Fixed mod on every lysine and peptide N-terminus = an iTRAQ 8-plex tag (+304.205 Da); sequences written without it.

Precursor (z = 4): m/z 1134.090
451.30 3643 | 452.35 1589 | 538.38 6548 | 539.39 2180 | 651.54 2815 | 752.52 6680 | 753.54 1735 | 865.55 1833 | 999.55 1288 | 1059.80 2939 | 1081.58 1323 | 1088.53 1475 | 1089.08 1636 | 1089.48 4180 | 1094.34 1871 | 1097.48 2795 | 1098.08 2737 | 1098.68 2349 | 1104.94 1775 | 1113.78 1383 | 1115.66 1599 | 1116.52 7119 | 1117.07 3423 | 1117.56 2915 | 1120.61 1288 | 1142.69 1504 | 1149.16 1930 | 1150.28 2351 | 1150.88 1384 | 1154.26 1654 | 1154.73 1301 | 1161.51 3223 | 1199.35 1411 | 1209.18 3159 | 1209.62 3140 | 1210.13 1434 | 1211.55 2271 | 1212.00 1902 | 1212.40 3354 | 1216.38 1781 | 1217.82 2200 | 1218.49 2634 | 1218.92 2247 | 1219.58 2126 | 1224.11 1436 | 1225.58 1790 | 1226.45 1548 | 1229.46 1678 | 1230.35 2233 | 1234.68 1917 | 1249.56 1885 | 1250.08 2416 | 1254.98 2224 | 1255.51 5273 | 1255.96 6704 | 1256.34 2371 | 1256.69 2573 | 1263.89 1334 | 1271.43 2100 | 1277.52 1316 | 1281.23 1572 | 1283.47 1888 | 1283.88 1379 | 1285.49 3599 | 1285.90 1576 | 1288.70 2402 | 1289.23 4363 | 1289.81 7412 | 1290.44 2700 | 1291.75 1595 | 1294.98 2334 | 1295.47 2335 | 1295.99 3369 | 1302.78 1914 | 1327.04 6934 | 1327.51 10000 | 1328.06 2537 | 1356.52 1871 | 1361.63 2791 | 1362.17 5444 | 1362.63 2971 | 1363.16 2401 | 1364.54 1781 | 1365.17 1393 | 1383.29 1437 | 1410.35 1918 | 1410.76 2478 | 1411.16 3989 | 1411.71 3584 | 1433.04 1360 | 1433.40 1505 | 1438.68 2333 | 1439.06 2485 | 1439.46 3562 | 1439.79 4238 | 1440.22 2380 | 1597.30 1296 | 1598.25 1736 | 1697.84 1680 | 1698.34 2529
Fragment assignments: 752.52 is y(4), 538.38 is y(2), 1089.48 is b(8), 451.30 is y(1), 1285.49 is y(18)++, 651.54 is y(3), 539.39 is y(2) M+1, 865.55 is y(5), 753.54 is y(4) M+1
Top hit: VDNALQSGNSQESVTEQDSKDSTYSLSSTLTLSK as its M+1 isotope (0.50); alternatively VDNALQSGN(deam)SQESVTEQDSKDSTYSLSSTLTLSK (0.10); alternatively VDNALQSGNSQESVTEQ(deam)DSKDSTYSLSSTLTLSK (0.10); alternatively VDN(deam)ALQSGNSQESVTEQDSKDSTYSLSSTLTLSK (0.05); alternatively something unlisted (0.25)
Precursor neutral mass: 4532.331 Da (M+1 peak)

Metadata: Biological source: Mus musculus. Conditions of this sample: material: brain; treatment: in vivo formaldehyde crosslinking (transcardiac perfusion); extract: anti-PrP immunoprecipitation eluate (HuM-D18 Fab), tryptic peptides. Enzyme used for proteolysis: trypsin. Instrument: Orbitrap Fusion, CID. Fragment m/z values are accurate only to about 0.5.